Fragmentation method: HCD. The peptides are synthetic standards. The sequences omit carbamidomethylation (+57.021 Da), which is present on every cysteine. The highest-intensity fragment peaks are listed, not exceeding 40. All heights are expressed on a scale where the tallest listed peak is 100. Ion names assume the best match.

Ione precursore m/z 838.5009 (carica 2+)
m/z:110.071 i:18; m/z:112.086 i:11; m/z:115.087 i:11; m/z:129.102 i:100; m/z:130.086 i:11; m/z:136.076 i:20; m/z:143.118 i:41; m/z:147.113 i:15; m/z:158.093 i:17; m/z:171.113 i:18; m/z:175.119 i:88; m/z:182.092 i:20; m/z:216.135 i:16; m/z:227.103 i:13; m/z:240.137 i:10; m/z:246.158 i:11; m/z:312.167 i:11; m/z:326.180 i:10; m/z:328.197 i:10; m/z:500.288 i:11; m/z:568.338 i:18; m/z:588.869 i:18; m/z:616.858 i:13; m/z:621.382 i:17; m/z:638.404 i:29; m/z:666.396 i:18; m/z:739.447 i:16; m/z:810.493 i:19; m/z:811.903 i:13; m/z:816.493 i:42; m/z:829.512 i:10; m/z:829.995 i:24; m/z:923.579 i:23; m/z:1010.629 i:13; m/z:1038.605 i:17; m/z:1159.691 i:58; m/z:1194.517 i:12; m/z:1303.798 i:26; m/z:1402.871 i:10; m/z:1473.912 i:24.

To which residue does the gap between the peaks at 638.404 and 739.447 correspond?
The gap comes to 101.043. The residue that fits is threonine (T), residue mass 101.048.

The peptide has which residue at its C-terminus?
Arginine (R)

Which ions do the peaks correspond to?
175.12: y_1 +R, 246.16: y_2 +A, 638.40: y_6, 739.45: y_7 +T, 810.49: y_8 +A, 923.58: y_9 +L, 588.87: y_11²⁺ +PR, 171.11: b_2 +GI, 500.29: b_6, 1038.61: b_11, 568.34: b_12²⁺ +P, 616.86: b_13²⁺ +P, 666.40: b_14²⁺ +V, 158.09: y_1-NH3, 328.20: y_3-NH3, 621.38: y_6-NH3, 1159.69: y_11-NH3, 143.12: a_2, 829.51: precursor-H2O²⁺, 830.00: precursor-NH3²⁺, 216.14: internal SK, 112.09: immonium R-NH3

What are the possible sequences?
GIGGSKPRLATPPVVAR
Estimated probability: 99%

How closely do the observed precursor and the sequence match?
The m/z calculates to 838.5019, so the error is -1.2 ppm.

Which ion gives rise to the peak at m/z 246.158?
mz=246.158; ion=y_2; description=the last 2 residues (AR), charge 1+

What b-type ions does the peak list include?
b2, b6, b11, b12, b13 and b14.